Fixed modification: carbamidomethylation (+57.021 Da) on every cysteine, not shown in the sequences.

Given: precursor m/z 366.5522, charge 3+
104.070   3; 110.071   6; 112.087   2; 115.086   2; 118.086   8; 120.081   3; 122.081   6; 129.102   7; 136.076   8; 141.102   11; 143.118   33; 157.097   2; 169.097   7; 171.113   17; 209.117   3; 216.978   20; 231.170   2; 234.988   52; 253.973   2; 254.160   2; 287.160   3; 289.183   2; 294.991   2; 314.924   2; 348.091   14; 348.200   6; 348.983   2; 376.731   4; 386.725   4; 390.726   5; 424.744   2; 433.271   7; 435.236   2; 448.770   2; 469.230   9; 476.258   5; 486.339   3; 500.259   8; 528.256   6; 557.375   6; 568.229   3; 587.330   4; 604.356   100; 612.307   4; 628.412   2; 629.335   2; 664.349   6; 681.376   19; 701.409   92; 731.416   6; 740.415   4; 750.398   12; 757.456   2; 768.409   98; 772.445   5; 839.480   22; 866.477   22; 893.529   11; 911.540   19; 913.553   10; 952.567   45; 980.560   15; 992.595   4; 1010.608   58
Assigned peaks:
mz,ion
118.086,y1
231.170,y2
486.339,y4
557.375,y5
628.412,y6
757.456,y7
913.553,y8
1010.608,y9
612.307,b6
768.409,b7
980.560,b9
448.770,y8-17^2+
992.595,y9-18
750.398,b7-18
157.097,a2
740.415,a7
952.567,a9
681.376,int. PREAAR
112.087,imm(R-17)
Peptide matches:
- SPREAARVLV, confident
PTMs: none
Formula: C47H84N16O14
Precursor error: -0.5 ppm
Explained intensity: 35%
Source protein: Peroxisomal leader peptide-processing protease (TYSND1, Q2T9J0)
Location: 374-383
Protein's organism: Homo sapiens

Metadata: Species sampled: Homo sapiens. These are peptides measured without any protease digest. The instrument in this experiment was Orbitrap Fusion Lumos.